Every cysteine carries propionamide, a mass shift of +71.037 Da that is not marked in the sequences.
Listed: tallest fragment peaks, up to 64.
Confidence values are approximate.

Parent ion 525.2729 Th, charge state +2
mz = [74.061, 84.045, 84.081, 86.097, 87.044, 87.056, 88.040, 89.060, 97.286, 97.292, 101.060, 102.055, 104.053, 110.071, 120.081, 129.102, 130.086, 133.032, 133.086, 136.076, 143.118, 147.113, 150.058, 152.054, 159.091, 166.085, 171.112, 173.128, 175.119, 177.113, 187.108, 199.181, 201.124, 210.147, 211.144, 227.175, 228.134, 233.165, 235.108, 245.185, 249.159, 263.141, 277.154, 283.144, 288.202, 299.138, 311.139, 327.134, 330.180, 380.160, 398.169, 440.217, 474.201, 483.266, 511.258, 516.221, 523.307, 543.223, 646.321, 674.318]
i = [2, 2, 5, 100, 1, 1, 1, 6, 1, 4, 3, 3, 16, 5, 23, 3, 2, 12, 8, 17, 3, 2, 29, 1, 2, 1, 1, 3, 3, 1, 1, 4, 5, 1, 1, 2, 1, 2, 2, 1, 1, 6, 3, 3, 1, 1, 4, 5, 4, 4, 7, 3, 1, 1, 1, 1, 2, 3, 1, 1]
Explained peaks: 150.058 y1 +M | 263.141 y2 +I | 201.124 b2 +LS | 511.258 b4 +FY | 674.318 b5 +Y | 330.180 b3-H2O | 173.128 a2 | 646.321 a5 | 199.181 int. LI-CO | 227.175 int. LI | 235.108 int. SF | 249.159 int. YL-CO | 277.154 int. YL | 283.144 int. FY-CO | 299.138 int. YY-CO | 311.139 int. FY | 327.134 int. YY | 380.160 int. SFY-H2O | 398.169 int. SFY | 440.217 int. YYL | 474.201 int. FYY | 86.097 imm L/I | 104.053 imm M | 120.081 imm F | 136.076 imm Y
Best match: LSFYYLIM
Probability correct: 95%
Modifications: none; Error: +0.9 ppm; Intensity explained: 73%; Backbone bonds with an ion: 5 of 7; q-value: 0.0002; Protein: Alpha-2-macroglobulin (A2M, P01023); Location: 493-500

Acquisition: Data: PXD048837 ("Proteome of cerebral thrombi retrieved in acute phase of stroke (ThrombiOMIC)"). organism=Homo sapiens. Digestion of the proteins employed trypsin. Instrument: Q Exactive (fragmentation by HCD).